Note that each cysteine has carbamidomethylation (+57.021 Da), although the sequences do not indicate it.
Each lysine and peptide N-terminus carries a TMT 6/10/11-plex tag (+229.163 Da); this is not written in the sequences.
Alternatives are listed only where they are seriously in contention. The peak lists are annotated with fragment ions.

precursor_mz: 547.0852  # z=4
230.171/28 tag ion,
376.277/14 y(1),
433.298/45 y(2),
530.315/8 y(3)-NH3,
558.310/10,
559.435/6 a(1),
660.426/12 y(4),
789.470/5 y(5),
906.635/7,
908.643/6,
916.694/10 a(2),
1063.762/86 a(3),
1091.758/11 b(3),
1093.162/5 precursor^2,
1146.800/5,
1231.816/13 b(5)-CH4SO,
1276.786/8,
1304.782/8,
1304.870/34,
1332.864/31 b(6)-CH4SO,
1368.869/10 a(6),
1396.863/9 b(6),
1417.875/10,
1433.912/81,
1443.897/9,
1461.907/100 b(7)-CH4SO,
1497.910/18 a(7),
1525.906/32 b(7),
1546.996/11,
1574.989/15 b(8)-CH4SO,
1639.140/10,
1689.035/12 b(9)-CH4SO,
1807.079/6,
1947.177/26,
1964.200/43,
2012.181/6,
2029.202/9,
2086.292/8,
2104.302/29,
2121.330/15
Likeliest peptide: KKFM[Oxidation]GTELNGK
Estimated confidence: confident, 99%
Lower-ranked matches: none close
Modified residues: oxidation on M4
Formula: C87[13C]16H173N19[15N]4O25S
Precursor mass error: +0.2 ppm
Matched intensity: 58%
Cleavages seen: 5 of 10
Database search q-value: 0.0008
Protein: D-3-phosphoglycerate dehydrogenase (PHGDH, O43175)
Protein positions: 136-146
Precursor neutral mass: 2184.312 Da

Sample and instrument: Sample from Homo sapiens. Sample conditions: strain: iPSC line with NKX2-1 GFP and SFTPC tdTomato reporters; material: iPSC-derived alveolar epithelial type 2 cells; genotype: doxycycline-inducible KRAS G12D in AAVS1; extract: whole proteome; tmt mix: doxycycline vs vehicle. Peptides were produced with trypsin as the protease. Note that the instrument was Q Exactive HF-X. Fragment peaks have been charge-reduced to 1+ wherever their charge could be determined.